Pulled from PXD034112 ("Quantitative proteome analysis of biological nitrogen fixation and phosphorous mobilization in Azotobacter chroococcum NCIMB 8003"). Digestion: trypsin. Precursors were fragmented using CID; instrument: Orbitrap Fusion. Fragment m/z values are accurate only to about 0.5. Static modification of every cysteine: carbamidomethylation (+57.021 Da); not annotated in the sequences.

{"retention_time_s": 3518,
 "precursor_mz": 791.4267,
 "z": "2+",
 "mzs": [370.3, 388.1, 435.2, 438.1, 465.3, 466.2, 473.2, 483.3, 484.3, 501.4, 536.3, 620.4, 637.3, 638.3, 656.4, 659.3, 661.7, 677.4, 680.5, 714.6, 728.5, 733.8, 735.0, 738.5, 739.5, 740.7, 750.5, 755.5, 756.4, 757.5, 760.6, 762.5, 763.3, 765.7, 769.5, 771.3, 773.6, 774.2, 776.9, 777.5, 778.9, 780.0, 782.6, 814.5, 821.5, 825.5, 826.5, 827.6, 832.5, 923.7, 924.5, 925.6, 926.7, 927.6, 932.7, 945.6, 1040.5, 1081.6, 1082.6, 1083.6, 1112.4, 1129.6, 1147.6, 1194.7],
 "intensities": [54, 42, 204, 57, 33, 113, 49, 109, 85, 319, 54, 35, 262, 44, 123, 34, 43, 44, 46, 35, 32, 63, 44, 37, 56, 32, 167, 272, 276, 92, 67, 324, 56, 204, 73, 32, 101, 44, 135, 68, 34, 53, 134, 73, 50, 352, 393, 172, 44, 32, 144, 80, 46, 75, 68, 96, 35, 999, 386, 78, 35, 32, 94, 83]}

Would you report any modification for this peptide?
Modifications to report: none.

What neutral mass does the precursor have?
Applying (m/z − 1.00728) × 2 yields 1580.839 Da.

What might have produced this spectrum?
TGTQLPYAITTPYR
Estimated probability: 99%

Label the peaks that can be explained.
435.2 y(3) | 536.3 y(4) | 637.3 y(5) | 750.5 y(6) | 821.5 y(7) | 1081.6 y(9) | 1194.7 y(10) | 501.4 b(5) | 832.5 b(8) | 945.6 b(9) | 1147.6 b(11) | 620.4 y(5)-NH3 | 370.3 b(4)-H2O | 483.3 b(5)-H2O | 814.5 b(8)-H2O | 927.6 b(9)-H2O | 1129.6 b(11)-H2O | 782.6 precursor-H2O^2 | 638.3 y(5) M+1 | 1082.6 y(9) M+1

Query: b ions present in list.
b5, b8, b9 and b11.

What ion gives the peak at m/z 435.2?
Identity of m/z 435.2: y(3) - the last 3 residues (PYR), charge 1+.

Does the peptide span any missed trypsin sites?
The peptide contains none.